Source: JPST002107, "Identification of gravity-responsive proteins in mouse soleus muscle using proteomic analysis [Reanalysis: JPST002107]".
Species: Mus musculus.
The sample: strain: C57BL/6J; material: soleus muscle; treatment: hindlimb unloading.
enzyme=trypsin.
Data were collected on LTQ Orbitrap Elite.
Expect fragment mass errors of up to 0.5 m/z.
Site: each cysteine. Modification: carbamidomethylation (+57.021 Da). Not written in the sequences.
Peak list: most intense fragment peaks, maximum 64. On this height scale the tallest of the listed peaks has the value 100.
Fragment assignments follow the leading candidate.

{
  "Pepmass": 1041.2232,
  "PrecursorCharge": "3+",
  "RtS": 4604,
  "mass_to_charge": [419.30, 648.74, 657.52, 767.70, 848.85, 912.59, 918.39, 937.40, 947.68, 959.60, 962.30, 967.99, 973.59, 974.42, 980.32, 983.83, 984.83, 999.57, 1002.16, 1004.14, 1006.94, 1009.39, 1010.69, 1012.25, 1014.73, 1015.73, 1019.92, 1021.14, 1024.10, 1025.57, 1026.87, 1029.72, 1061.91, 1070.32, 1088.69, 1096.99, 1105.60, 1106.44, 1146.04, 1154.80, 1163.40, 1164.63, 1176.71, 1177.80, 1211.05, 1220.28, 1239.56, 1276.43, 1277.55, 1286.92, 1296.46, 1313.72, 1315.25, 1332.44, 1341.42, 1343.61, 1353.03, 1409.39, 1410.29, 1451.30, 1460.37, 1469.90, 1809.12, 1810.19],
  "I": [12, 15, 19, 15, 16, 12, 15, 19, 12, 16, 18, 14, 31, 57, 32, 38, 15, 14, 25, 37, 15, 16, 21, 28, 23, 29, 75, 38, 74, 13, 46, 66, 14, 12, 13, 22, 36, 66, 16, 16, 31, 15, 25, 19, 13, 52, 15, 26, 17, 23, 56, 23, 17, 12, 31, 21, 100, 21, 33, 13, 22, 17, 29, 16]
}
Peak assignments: none made
Best candidate: unassigned
Neutral mass: 3120.648 Da